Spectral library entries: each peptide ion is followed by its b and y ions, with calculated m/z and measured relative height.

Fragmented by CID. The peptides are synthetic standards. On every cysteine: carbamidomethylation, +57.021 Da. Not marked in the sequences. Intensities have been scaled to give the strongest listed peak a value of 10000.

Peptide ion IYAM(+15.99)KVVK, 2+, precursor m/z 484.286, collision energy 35
147.113|400 "y1",246.181|500 "y2",277.155|2300 "b2",345.250|400 "y3"
346.212|800 "y6(2+)",348.192|400 "b3",411.233|500 "b7(2+)",427.744|6001 "y7(2+)"
473.345|500 "y4",495.227|200 "b4",620.380|800 "y5",623.322|200 "b5"
691.417|10000 "y6",722.391|600 "b6",821.459|2200 "b7",854.480|1400 "y7"

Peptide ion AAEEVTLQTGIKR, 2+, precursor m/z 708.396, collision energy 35
272.124|600 "b3",303.214|800 "y2",401.167|1500 "b4",408.259|400 "y7(2+)"
416.298|600 "y3",458.782|600 "y8(2+)",473.319|1899 "y4",500.235|1000 "b5"
508.317|1200 "y9(2+)",572.838|2700 "y10(2+)",574.367|3799 "y5",601.283|1000 "b6"
621.340|400 "b12(2+)",637.359|3601 "y11(2+)",672.878|1400 "y12(2+)",702.426|1700 "y6"
714.367|300 "b7",815.510|3799 "y7",842.425|400 "b8",916.557|10000 "y8"
943.473|300 "b9",1000.495|300 "b10",1015.626|2500 "y9",1113.579|600 "b11"
1144.668|900 "y10",1273.711|200 "y11"

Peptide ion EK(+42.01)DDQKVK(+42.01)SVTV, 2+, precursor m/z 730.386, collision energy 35
219.134|2200 "y2",300.155|1400 "b2",318.202|3101 "y3",401.755|100 "y7(2+)"
405.234|2800 "y4",415.182|500 "b3",443.219|300 "b7(2+)",465.785|400 "y8(2+)"
523.298|700 "y9(2+)",528.272|4700 "b8(2+)",530.209|600 "b4",571.788|1400 "b9(2+)"
575.340|8799 "y5",580.812|500 "y10(2+)",621.322|8301 "b10(2+)",658.268|1700 "b5"
665.864|2800 "y11(2+)",671.846|10000 "b11(2+)",674.408|1700 "y6",786.363|2300 "b6"
802.503|1100 "y7",885.431|2000 "b7",930.562|1000 "y8",1045.589|900 "y9"
1055.537|4299 "b8",1142.569|1500 "b9",1160.616|2200 "y10",1241.637|4900 "b10"

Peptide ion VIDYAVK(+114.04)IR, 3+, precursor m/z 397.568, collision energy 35
175.119|900 "y1",213.160|2600 "b2",265.674|1899 "y3(2+)",288.203|3999 "y2"
315.208|2100 "y4(2+)",328.187|600 "b3",350.727|1200 "y5(2+)",432.259|2000 "y6(2+)"
452.250|500 "b7(2+)",489.772|10000 "y7(2+)",508.792|100 "b8(2+)",530.341|5801 "y3"
546.314|2500 "y8(2+)",562.287|2800 "b5",629.409|1801 "y4",661.356|800 "b6"
700.446|1600 "y5"

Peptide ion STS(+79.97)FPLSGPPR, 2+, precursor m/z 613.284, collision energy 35
175.119|100 "y1",189.087|500 "b2",272.172|300 "y2",313.685|100 "y6(2+)"
356.085|300 "b3",362.211|1000 "y7(2+)",369.224|1801 "y3",426.246|3000 "y4"
435.745|300 "y8(2+)",503.154|200 "b4",513.278|2300 "y5",519.244|4199 "y9(2+)"
600.207|200 "b5",626.362|500 "y6",713.291|600 "b6",723.415|10000 "y7"
800.323|200 "b7",870.483|900 "y8",954.397|100 "b9",1037.482|500 "y9"
1051.450|100 "b10"

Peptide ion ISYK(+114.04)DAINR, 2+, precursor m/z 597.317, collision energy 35
175.119|300 "y1",201.123|300 "b2",289.162|1100 "y2",402.246|800 "y3"
415.728|400 "y6(2+)",473.283|1600 "y4",497.259|7300 "y7(2+)",510.261|200 "b8(2+)"
540.775|3301 "y8(2+)",588.310|10000 "y5",606.325|500 "b4",721.352|600 "b5"
792.389|800 "b6",830.448|1200 "y6",905.473|900 "b7",993.511|400 "y7"
1019.516|500 "b8",1080.543|300 "y8"

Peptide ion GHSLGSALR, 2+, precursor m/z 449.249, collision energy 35
175.119|300 "y1",195.088|4800 "b2",282.120|1300 "b3",288.203|200 "y2"
359.240|300 "y3",395.204|700 "b4",420.738|500 "y8(2+)",503.294|3000 "y5"
539.257|100 "b6",610.294|100 "b7",616.378|4600 "y6",703.410|10000 "y7"
723.378|300 "b8"

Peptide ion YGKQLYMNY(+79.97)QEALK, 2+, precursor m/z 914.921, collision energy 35
260.197|100 "y2",331.234|1300 "y3",349.187|1000 "b3",442.720|900 "b7(2+)"
460.277|1600 "y4",477.246|3201 "b4",538.728|200 "y8(2+)",588.335|600 "y5"
590.330|4199 "b5",621.257|300 "b9(2+)",685.286|500 "b10(2+)",740.831|300 "y11(2+)"
749.807|600 "b11(2+)",753.393|5498 "b6",785.326|1600 "b12(2+)",804.878|4600 "y12(2+)"
831.365|2500 "y6",833.389|1801 "y13(2+)",841.868|500 "b13(2+)",884.433|3000 "b7"
945.408|4399 "y7",998.476|800 "b8",1076.448|9902 "y8",1239.512|10000 "y9"
1241.506|1899 "b9",1352.596|5200 "y10",1369.565|400 "b10",1480.654|300 "y11"
1498.607|1100 "b11",1569.644|1300 "b12",1665.771|200 "y13",1682.728|900 "b13"

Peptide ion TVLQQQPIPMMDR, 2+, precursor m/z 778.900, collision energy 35
290.146|400 "y2",314.207|200 "b3",421.186|700 "y3",442.266|600 "b4"
552.227|500 "y4",558.270|300 "y9(2+)",570.325|1300 "b5",622.300|1200 "y10(2+)"
649.280|10000 "y5",678.842|5298 "y11(2+)",698.383|3601 "b6",728.376|500 "y12(2+)"
762.364|1600 "y6",795.436|300 "b7",859.416|7500 "y7",908.520|5801 "b8"
987.475|2100 "y8",1005.573|200 "b9",1115.534|1600 "y9",1136.613|800 "b10"
1243.592|400 "y10",1267.654|400 "b11",1356.676|200 "y11",1382.681|400 "b12"

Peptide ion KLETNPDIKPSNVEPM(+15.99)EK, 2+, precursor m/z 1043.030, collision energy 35
520.244|4849 "y4",568.819|606 "b10(2+)",586.320|1212 "b5",587.792|303 "y10(2+)"
649.286|909 "y5",748.355|606 "y6",783.412|606 "b14(2+)",798.399|10000 "b7"
857.919|909 "y15(2+)",862.398|606 "y7",905.456|303 "b16(2+)",911.483|6362 "b8"
922.441|1212 "y16(2+)",949.430|606 "y8",969.977|2727 "b17(2+)",978.983|3940 "y17(2+)"
1174.577|3333 "y10",1223.663|2424 "b11",1287.661|6665 "y11",1337.706|303 "b12"
1436.774|2424 "b13",1499.741|3635 "y13",1565.817|6665 "b14",1613.784|606 "y14"
1714.832|606 "y15"